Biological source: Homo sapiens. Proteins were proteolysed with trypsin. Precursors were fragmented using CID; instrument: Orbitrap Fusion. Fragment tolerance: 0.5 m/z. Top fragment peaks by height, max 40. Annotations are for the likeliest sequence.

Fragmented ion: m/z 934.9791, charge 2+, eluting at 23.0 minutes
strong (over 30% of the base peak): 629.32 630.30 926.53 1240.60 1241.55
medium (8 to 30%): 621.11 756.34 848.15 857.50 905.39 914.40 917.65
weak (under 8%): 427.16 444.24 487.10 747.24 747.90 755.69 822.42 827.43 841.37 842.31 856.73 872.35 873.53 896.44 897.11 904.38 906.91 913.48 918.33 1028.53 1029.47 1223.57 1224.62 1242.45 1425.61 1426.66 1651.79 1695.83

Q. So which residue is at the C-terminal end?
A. Arginine (R).

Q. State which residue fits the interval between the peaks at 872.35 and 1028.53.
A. They sit 156.18 apart, and that matches arginine (R) (residue mass 156.10).

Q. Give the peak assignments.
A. 629.32 -> y6, 1240.60 -> b8, 630.30 -> y6 iso1, 756.34 -> y13 2+, 621.11 -> b8 2+, 848.15 -> b13 2+, 841.37 -> y8, 1028.53 -> b6, 444.24 -> y4, 1223.57 -> b8-NH3, 1425.61 -> b10, 427.16 -> y4-NH3, 487.10 -> b2, 872.35 -> b5

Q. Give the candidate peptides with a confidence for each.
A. [+229.1629]-EQAWQRPDGQPATR
Probability: 99%
Other contenders: none found

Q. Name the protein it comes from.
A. Basement membrane-specific heparan sulfate proteoglycan core protein (HSPG2, P98160), residues 1061 to 1074.

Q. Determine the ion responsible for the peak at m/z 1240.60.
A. Assignment for m/z 1240.60: b8, i.e. the first 8 residues (EQAWQRPD), charge 1+.

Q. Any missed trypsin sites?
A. None present.